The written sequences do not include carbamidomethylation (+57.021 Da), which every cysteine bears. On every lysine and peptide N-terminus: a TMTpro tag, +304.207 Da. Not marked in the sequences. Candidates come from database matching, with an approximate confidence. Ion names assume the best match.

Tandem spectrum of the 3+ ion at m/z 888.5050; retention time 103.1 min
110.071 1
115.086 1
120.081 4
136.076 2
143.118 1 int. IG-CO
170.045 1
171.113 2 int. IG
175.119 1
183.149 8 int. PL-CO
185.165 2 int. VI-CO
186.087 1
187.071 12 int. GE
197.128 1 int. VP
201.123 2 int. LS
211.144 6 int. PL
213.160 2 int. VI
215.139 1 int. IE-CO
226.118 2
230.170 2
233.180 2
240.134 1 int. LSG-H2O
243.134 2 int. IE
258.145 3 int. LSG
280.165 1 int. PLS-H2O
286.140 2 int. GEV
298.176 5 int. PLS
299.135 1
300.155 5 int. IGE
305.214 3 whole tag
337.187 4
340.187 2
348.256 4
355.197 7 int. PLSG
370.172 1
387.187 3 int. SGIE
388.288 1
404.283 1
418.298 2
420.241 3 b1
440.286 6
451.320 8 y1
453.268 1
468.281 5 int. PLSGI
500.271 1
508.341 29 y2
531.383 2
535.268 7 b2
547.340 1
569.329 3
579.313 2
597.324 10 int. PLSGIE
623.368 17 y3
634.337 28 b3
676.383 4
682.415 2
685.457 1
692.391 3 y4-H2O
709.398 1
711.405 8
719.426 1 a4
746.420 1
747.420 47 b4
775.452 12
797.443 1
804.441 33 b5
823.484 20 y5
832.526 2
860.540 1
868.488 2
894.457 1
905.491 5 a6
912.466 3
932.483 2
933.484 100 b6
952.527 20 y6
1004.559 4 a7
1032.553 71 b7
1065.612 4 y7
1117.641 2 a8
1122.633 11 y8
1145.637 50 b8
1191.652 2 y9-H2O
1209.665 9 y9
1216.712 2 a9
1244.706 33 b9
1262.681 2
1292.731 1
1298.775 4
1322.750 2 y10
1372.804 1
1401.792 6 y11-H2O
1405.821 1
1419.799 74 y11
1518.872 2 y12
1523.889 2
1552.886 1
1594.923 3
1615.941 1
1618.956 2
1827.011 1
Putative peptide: DDVIGEVLVPLSGIELSDGK (confidence 0.99)
Calculated mass: 2662.4926 Da; Error: +0.2 ppm; Intensity explained: 86%; Source protein: Synaptotagmin-4 (Syt4, P50232); Protein positions: 251-270; Organism: Rattus norvegicus; Neutral mass: 2662.493 Da

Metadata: Organism: Rattus norvegicus. Sample details: material: hippocampus; time: aged (70 weeks old at start); tmt mix: ethanol gavage and water gavage rats; fraction: 24. Proteins were proteolysed with trypsin. For these measurements the instrument was Q Exactive HF.